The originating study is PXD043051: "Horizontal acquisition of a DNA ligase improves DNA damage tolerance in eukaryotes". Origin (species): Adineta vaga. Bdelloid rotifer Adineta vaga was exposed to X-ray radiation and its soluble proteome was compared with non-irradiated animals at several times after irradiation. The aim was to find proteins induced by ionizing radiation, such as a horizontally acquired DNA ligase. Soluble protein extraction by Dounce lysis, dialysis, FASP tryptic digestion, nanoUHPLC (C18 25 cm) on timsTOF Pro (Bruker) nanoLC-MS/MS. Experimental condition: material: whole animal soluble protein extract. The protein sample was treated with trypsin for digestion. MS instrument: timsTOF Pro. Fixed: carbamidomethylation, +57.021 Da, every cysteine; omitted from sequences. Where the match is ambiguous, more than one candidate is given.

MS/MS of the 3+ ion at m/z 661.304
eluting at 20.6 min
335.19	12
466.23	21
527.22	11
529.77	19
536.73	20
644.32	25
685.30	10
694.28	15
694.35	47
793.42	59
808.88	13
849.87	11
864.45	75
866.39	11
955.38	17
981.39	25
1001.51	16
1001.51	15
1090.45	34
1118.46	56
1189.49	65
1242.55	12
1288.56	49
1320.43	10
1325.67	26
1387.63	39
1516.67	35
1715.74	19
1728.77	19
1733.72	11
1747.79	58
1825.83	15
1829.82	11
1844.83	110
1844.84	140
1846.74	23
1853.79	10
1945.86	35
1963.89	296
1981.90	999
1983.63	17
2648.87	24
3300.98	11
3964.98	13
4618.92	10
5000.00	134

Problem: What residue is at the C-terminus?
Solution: It is lysine (K).

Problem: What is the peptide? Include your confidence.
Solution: HPDQSETEGHAVVEMSTK
ID confidence: 99%

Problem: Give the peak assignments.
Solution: y3 (335.19); y4 (466.23); y6 (694.35); y7 (793.42); y8 (864.45); y9 (1001.51); y10 2+ (529.77); y16 (1747.79); y17 (1844.83); b6 (694.28); b9 (981.39); b10 (1118.46); b11 (1189.49); b12 (1288.56); b13 (1387.63); b14 (1516.67); b13-H2O 2+ (685.30); a10 (1090.45); p (1981.90)